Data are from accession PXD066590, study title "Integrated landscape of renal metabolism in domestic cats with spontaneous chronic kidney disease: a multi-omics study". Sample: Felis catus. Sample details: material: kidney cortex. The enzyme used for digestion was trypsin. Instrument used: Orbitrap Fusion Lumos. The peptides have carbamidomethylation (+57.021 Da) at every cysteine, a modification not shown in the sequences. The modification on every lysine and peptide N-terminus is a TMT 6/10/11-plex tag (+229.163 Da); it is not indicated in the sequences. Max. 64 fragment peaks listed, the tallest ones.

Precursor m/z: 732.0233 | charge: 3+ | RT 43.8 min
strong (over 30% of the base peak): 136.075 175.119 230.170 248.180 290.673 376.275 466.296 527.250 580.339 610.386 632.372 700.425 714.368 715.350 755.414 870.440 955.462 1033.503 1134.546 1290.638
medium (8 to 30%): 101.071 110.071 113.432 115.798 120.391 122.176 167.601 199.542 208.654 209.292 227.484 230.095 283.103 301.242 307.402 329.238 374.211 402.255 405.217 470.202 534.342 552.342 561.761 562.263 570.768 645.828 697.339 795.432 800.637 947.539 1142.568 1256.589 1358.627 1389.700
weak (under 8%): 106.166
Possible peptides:
1. VHNPCTDSVCYSVAVTR	0.99
PTMs: only the fixed ones | Theoretical neutral mass: 2193.0510 Da | Mass error: -1.3 ppm | Bond coverage: 10 of 16 | Taxon: Felis catus
Peak assignments:
immonium H 110.071
immonium Y 136.075
y1 175.119
whole tag 230.170
b3^2 290.673
a1 301.242
b1 329.238
b2 466.296
b7^2 527.250
a3 552.342
b8-H2O^2 561.761
b8-H2O^2+i 562.263
b8^2 570.768
b3 580.339
y6 632.372
y7 795.432
y8 955.462
y11 1256.589